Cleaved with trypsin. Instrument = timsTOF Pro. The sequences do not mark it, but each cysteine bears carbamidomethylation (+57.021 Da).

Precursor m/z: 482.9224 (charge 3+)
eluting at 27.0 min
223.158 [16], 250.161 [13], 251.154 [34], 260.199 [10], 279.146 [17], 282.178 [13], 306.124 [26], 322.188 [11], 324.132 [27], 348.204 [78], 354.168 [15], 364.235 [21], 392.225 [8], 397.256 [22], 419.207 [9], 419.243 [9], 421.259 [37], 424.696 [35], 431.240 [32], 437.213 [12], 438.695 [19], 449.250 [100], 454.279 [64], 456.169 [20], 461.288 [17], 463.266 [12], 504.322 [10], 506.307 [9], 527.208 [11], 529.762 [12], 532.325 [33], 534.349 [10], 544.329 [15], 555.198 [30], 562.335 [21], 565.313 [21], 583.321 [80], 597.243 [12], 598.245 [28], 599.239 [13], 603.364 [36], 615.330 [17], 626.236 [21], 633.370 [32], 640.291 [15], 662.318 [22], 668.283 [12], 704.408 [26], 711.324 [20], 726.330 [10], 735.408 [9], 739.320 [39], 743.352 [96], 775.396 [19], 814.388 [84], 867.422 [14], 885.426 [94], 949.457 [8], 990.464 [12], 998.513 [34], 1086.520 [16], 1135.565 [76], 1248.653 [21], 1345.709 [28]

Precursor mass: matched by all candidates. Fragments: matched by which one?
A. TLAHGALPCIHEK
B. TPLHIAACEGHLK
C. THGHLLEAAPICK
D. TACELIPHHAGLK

B, which is TPLHIAACEGHLK. Match counts for b and y ions: 1 for A, 15 for B, 1 for C and 2 for D.

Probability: 99%
Fragment assignments: 260.199 y2 | 322.188 HIA internal | 324.132 EGH internal | 348.204 PLH internal | 364.235 LHI internal | 397.256 y3 | 421.259 a4 | 431.240 b4-18 | 437.213 EGHL internal | 449.250 b4 | 454.279 y4 | 461.288 PLHI internal | 532.325 PLHIA internal | 544.329 b5-18 | 562.335 b5 | 565.313 y5-18 | 583.321 y5 | 603.364 PLHIAA internal | 633.370 b6 | 704.408 b7 | 726.330 y6-17 | 743.352 y6 | 814.388 y7 | 867.422 y8-18 | 885.426 y8 | 998.513 y9 | 1135.565 y10 | 1248.653 y11 | 1345.709 y12